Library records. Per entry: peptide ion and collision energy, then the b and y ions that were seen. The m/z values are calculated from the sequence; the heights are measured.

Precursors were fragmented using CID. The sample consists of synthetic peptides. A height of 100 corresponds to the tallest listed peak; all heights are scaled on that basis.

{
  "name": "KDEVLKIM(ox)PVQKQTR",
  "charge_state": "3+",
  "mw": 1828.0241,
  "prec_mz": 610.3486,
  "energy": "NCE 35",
  "ms2": [[175.119, 2, "y1"], [187.090, 1, "b3++"], [244.129, 4, "b2"], [266.664, 2, "y4++"], [276.167, 1, "y2"], [293.166, 1, "b5++"], [330.693, 1, "y5++"], [357.213, 2, "b6++"], [373.172, 1, "b3"], [380.227, 1, "y6++"], [404.225, 8, "y3"], [413.755, 1, "b7++"], [428.754, 14, "y7++"], [472.240, 3, "b4"], [487.273, 3, "b8++"], [502.271, 10, "y8++"], [532.320, 8, "y4"], [558.813, 15, "y9++"], [585.324, 13, "b5"], [585.334, 13, "b10++"], [622.861, 9, "y10++"], [649.363, 2, "b11++"], [660.379, 16, "y5"], [679.403, 25, "y11++"], [713.410, 7, "b12++"], [713.419, 7, "b6"], [728.937, 22, "y12++"], [759.447, 3, "y6"], [777.440, 1, "b13++"], [793.458, 37, "y13++"], [826.503, 3, "b7"], [850.972, 100, "y14++"], [856.500, 29, "y7"], [973.539, 2, "b8"], [1003.535, 4, "y8"], [1070.591, 1, "b9"], [1116.619, 3, "y9"], [1169.660, 1, "b10"], [1244.714, 1, "y10"], [1297.718, 1, "b11"]]
}

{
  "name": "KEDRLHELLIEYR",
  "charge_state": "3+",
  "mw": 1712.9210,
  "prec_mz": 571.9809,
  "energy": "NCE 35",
  "ms2": [[175.119, 4, "y1"], [187.090, 1, "b3++"], [234.116, 1, "y3++"], [258.145, 2, "b2"], [265.140, 1, "b4++"], [338.182, 77, "y2"], [347.200, 2, "y5++"], [373.172, 5, "b3"], [390.212, 17, "b6++"], [403.742, 1, "y6++"], [454.733, 24, "b7++"], [467.225, 21, "y3"], [468.263, 6, "y7++"], [529.273, 7, "b4"], [536.793, 7, "y8++"], [580.309, 43, "y4"], [593.335, 2, "y9++"], [624.359, 23, "b10++"], [642.357, 5, "b5"], [671.385, 12, "y10++"], [688.880, 86, "b11++"], [693.393, 48, "y5"], [728.899, 41, "y11++"], [770.412, 6, "b12++"], [779.416, 9, "b6"], [793.420, 100, "y12++"], [806.477, 31, "y6"], [908.458, 3, "b7"], [935.520, 14, "y7"], [1021.543, 1, "b8"], [1072.579, 1, "y8"], [1134.627, 1, "b9"], [1185.663, 1, "y9"], [1247.711, 1, "b10"]]
}

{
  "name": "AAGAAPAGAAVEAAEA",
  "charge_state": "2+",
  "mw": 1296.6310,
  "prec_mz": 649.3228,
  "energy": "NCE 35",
  "ms2": [[200.103, 2, "b3"], [219.098, 9, "y2"], [271.140, 19, "b4"], [290.135, 5, "y3"], [342.177, 39, "b5"], [361.172, 5, "y4"], [439.230, 2, "b6"], [490.214, 23, "y5"], [510.267, 9, "b7"], [567.289, 8, "b8"], [589.283, 16, "y6"], [638.326, 32, "b9"], [660.320, 14, "y7"], [709.363, 25, "b10"], [731.357, 3, "y8"], [788.378, 9, "y9"], [808.431, 52, "b11"], [859.416, 4, "y10"], [937.474, 31, "b12"], [956.468, 100, "y11"], [1008.511, 31, "b13"], [1027.505, 21, "y12"], [1079.548, 67, "b14"], [1098.543, 2, "y13"], [1155.564, 1, "y14"], [1208.591, 1, "b15"]]
}

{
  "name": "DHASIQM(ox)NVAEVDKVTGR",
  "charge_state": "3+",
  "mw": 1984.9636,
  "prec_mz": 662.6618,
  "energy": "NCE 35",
  "ms2": [[232.140, 1, "y2"], [253.093, 22, "b2"], [280.679, 8, "y5++"], [324.130, 16, "b3"], [333.188, 7, "y3"], [338.193, 2, "y6++"], [387.727, 4, "y7++"], [400.174, 4, "b7++"], [411.162, 4, "b4"], [432.257, 11, "y4"], [452.248, 5, "y8++"], [457.195, 5, "b8++"], [487.767, 8, "y9++"], [506.729, 18, "b9++"], [524.246, 6, "b5"], [537.301, 2, "y10++"], [542.248, 5, "b10++"], [560.352, 19, "y5"], [652.305, 11, "b6"], [667.840, 2, "y12++"], [675.378, 11, "y6"], [713.817, 1, "b13++"], [731.870, 16, "y13++"], [774.447, 9, "y7"], [788.412, 18, "y14++"], [827.399, 3, "b15++"], [831.928, 78, "y15++"], [867.446, 100, "y16++"], [903.489, 12, "y8"], [913.383, 4, "b8"], [935.976, 5, "y17++"], [974.527, 22, "y9"], [1012.452, 4, "b9"], [1073.595, 2, "y10"], [1083.489, 3, "b10"], [1187.638, 2, "y11"], [1212.531, 3, "b11"], [1311.600, 1, "b12"], [1334.673, 1, "y12"], [1426.627, 1, "b13"], [1462.732, 1, "y13"]]
}

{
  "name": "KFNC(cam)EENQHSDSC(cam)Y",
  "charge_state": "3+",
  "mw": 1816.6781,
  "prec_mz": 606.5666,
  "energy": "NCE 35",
  "ms2": [[182.081, 9, "y1"], [276.171, 1, "b2"], [340.147, 1, "b5++"], [342.112, 4, "y2"], [384.634, 1, "y6++"], [390.214, 1, "b3"], [404.668, 1, "b6++"], [429.144, 2, "y3"], [448.664, 1, "y7++"], [461.690, 1, "b7++"], [505.685, 1, "y8++"], [525.719, 1, "b8++"], [544.171, 1, "y4"], [550.244, 1, "b4"], [570.207, 3, "y9++"], [594.249, 1, "b9++"], [631.203, 1, "y5"], [634.728, 1, "y10++"], [637.765, 1, "b10++"], [679.287, 1, "b5"], [695.278, 7, "b11++"], [714.743, 1, "y11++"], [738.794, 21, "b12++"], [768.262, 1, "y6"], [771.765, 1, "y12++"], [808.329, 1, "b6"], [818.809, 100, "b13++"], [845.299, 1, "y13++"], [896.320, 1, "y7"], [922.372, 1, "b7"], [1010.363, 1, "y8"], [1050.431, 1, "b8"], [1139.406, 1, "y9"], [1187.490, 1, "b9"], [1274.522, 1, "b10"], [1389.549, 1, "b11"], [1476.581, 1, "b12"]]
}

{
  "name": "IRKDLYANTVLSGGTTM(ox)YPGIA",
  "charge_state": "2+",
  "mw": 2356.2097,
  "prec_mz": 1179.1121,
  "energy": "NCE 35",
  "ms2": [[357.213, 15, "y4"], [398.287, 4, "b3"], [513.314, 14, "b4"], [520.277, 16, "y5"], [626.398, 10, "b5"], [644.375, 2, "b11++"], [667.312, 3, "y6"], [716.401, 1, "b13++"], [768.360, 3, "y7"], [789.462, 22, "b6"], [795.436, 2, "b15++"], [845.960, 2, "b16++"], [860.499, 22, "b7"], [869.407, 3, "y8"], [919.477, 12, "b17++"], [926.429, 4, "y9"], [974.542, 26, "b8"], [983.450, 20, "y10"], [1001.009, 69, "b18++"], [1044.520, 3, "y20++"], [1049.536, 10, "b19++"], [1070.482, 24, "y11"], [1075.589, 17, "b9"], [1078.046, 19, "b20++"], [1122.570, 3, "y21++"], [1134.588, 94, "b21++"], [1174.658, 1, "b10"], [1183.566, 1, "y12"], [1282.635, 3, "y13"], [1287.742, 100, "b11"], [1374.774, 28, "b12"], [1383.682, 3, "y14"], [1431.795, 18, "b13"], [1488.817, 14, "b14"], [1497.725, 2, "y15"], [1568.762, 5, "y16"], [1589.865, 9, "b15"], [1690.912, 7, "b16"], [1731.826, 4, "y17"], [1837.948, 12, "b17"], [1844.910, 4, "y18"], [1959.937, 1, "y19"]]
}

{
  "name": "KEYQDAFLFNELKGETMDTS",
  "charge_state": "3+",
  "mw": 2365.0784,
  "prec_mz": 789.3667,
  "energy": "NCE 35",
  "ms2": [[258.145, 2, "b2"], [275.137, 1, "b4++"], [322.124, 4, "y3"], [368.169, 2, "b6++"], [421.208, 1, "b3"], [453.165, 5, "y4"], [491.232, 1, "y9++"], [498.245, 4, "b8++"], [549.267, 5, "b4"], [554.213, 12, "y5"], [612.774, 4, "y11++"], [664.294, 8, "b5"], [686.308, 10, "y12++"], [693.322, 30, "b11++"], [735.331, 13, "b6"], [740.277, 28, "y7"], [749.864, 19, "b12++"], [813.912, 23, "b13++"], [816.385, 5, "y14++"], [842.422, 9, "b14++"], [868.372, 7, "y8"], [882.399, 15, "b7"], [906.944, 87, "b15++"], [909.417, 2, "y16++"], [957.468, 45, "b16++"], [973.446, 4, "y17++"], [981.456, 8, "y9"], [995.483, 12, "b8"], [1022.988, 100, "b17++"], [1054.978, 4, "y18++"], [1080.501, 59, "b18++"], [1110.498, 11, "y10"], [1119.499, 11, "y19++"], [1131.025, 7, "b19++"], [1142.552, 3, "b9"], [1224.541, 3, "y11"], [1256.595, 1, "b10"], [1371.610, 1, "y12"], [1385.637, 2, "b11"], [1498.721, 3, "b12"]]
}

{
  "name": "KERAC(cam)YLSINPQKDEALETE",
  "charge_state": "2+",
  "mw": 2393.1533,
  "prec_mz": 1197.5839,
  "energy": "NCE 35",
  "ms2": [[378.151, 1, "y3"], [414.246, 2, "b3"], [485.283, 1, "b4"], [491.235, 1, "y4"], [562.272, 1, "y5"], [580.278, 1, "y10++"], [618.314, 1, "b10++"], [637.299, 1, "y11++"], [645.314, 1, "b5"], [666.840, 1, "b11++"], [691.314, 4, "y6"], [693.841, 1, "y12++"], [730.869, 1, "b12++"], [737.357, 1, "y13++"], [794.917, 4, "b13++"], [806.341, 1, "y7"], [808.377, 7, "b6"], [852.430, 22, "b14++"], [875.431, 1, "y15++"], [916.952, 14, "b15++"], [921.461, 25, "b7"], [934.436, 13, "y8"], [952.470, 26, "b16++"], [955.446, 1, "y16++"], [1008.493, 25, "b8"], [1009.012, 25, "b17++"], [1062.495, 2, "y9"], [1069.015, 22, "y18++"], [1073.533, 90, "b18++"], [1121.577, 46, "b9"], [1124.057, 25, "b19++"], [1133.536, 22, "y19++"], [1159.548, 44, "y10"], [1235.620, 100, "b10"], [1273.591, 20, "y11"], [1332.673, 5, "b11"], [1386.675, 4, "y12"], [1460.731, 16, "b12"], [1473.707, 11, "y13"], [1586.791, 3, "y14"], [1588.826, 23, "b13"], [1703.853, 20, "b14"], [1749.854, 2, "y15"], [1832.896, 2, "b15"], [1903.933, 1, "b16"], [1909.885, 1, "y16"], [1980.922, 2, "y17"]]
}

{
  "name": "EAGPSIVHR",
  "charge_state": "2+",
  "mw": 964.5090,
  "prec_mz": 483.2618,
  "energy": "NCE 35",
  "ms2": [[175.119, 16, "y1"], [201.087, 3, "b2"], [258.108, 2, "b3"], [262.669, 1, "y4++"], [306.185, 1, "y5++"], [312.178, 29, "y2"], [354.711, 26, "y6++"], [355.161, 26, "b4"], [383.222, 100, "y7++"], [396.206, 1, "b8++"], [411.246, 53, "y3"], [418.741, 27, "y8++"], [442.193, 1, "b5"], [524.330, 10, "y4"], [555.277, 4, "b6"], [611.362, 6, "y5"], [654.346, 2, "b7"], [708.415, 13, "y6"], [765.437, 13, "y7"], [791.405, 8, "b8"], [836.474, 1, "y8"]]
}